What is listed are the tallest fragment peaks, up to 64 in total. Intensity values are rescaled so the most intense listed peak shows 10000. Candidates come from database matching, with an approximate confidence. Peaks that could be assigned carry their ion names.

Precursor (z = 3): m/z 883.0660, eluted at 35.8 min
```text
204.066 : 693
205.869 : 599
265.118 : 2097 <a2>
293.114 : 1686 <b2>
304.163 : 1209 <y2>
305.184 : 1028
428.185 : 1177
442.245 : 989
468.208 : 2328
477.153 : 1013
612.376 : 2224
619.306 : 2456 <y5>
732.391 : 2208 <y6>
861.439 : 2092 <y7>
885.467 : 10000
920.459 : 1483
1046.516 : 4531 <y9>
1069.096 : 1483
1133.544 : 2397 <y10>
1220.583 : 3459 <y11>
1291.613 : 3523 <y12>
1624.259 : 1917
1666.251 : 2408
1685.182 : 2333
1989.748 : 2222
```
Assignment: YEEM[Oxidation]VENM[Oxidation]KAVASSGQELSVEER
Confidence: 0.90
Alternative assignments: none
Modifications: oxidation on M4 and oxidation on M8; Monoisotopic mass: 2646.1789 Da; Mass error: -1.0 ppm; Explained intensity: 45%; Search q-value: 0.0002; Protein: 14-3-3 protein homolog (BMH1, O42766); Position in protein: 21-43; Species: Candida albicans; Order not shown by the fragments: Y1-E2, E3-V11, G15-Q16, S19-E21, E22-R23

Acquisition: Derived from Candida albicans. Sample conditions: strain: T0; genotype: wild type; material: cells; medium: YPD; time: exponential phase (OD 1.0-1.5). Protein cleavage by trypsin. Tandem mass spectra were obtained on Q Exactive.